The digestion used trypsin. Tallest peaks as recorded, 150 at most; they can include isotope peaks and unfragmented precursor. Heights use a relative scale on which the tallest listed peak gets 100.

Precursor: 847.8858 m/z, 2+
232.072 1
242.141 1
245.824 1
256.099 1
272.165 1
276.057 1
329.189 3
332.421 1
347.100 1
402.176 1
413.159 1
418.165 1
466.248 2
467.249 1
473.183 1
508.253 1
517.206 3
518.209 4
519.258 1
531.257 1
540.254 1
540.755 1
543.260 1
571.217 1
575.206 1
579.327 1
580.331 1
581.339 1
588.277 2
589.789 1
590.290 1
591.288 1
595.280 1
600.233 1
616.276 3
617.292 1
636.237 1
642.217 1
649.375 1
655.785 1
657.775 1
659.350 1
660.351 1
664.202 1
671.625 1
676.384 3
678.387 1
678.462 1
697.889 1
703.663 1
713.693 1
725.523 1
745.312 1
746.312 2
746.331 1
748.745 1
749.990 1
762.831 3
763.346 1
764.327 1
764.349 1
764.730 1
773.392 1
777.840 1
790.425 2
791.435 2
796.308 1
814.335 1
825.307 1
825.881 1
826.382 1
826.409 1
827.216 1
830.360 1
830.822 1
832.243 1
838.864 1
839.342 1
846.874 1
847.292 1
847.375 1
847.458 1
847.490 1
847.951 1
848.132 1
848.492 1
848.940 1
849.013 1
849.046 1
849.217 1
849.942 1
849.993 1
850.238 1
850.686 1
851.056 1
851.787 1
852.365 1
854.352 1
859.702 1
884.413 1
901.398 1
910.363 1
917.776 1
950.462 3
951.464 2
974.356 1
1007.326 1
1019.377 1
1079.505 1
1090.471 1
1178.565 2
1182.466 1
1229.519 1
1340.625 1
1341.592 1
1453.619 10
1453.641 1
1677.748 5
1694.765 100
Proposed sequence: [Carbamidomethyl]-IAC[Carbamidomethyl]DVEC[Carbamidomethyl]NPLHGPR
Certainty: 0.90
Competing matches: none in contention
Modified residues: carbamidomethylation on the N-terminus, carbamidomethylation on C3 and carbamidomethylation on C7
Chemical formula: C69H111N23O23S2
Precursor error: -5.6 ppm
Explained intensity: 77%
Explained peaks:
m/z 1694.765: prec
m/z 1453.619: y12
m/z 676.384: y6
m/z 762.831: y13++
m/z 329.189: y3
m/z 517.206: b4
m/z 950.462: y8
m/z 616.276: b5
m/z 790.425: y7
m/z 466.248: y4
m/z 791.435: y7 isotope
m/z 951.464: y8 isotope
m/z 588.277: a5
m/z 1178.565: y10
m/z 745.312: b6
m/z 1079.505: y9
m/z 402.176: b3
m/z 467.249: y4 isotope
m/z 589.789: y10++
m/z 773.392: y7-NH3
m/z 590.290: y10++ isotope
m/z 1019.377: b8
m/z 540.254: y9++
m/z 540.755: y9++ isotope
m/z 579.327: y5
m/z 659.350: y6-NH3
m/z 272.165: y2
m/z 347.100: AC[Carbamidomethyl]D internal
m/z 580.331: y5 isotope
m/z 1229.519: b10
m/z 660.351: y6-NH3 isotope
m/z 838.864: prec-H2O++